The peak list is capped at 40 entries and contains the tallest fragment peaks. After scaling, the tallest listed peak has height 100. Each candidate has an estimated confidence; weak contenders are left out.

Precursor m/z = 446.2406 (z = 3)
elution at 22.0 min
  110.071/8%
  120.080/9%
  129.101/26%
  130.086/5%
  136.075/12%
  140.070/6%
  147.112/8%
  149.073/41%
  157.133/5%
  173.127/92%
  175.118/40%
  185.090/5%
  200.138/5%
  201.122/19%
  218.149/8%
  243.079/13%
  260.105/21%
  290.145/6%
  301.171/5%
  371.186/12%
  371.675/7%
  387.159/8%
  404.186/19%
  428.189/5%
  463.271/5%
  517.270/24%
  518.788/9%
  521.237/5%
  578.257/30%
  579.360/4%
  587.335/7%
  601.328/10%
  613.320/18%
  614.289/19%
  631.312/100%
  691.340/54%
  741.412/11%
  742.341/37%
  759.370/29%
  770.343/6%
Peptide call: (pyro)-ETAQAIKGMHIR
ID confidence: very low, 25%
Measured neutral mass: 1335.700 Da
Matched peaks: 110.071 imm. H | 175.118 y1+ | 185.090 a2+ | 463.271 y8++ | 518.788 y9-NH3++ | 613.320 y5+ | 741.412 y6+

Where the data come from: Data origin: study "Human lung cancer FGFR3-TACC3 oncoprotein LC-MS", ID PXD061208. Organism of origin: Homo sapiens. The peptides come from proteins digested with trypsin. Instrument: Orbitrap Exploris 480 (fragmentation by HCD).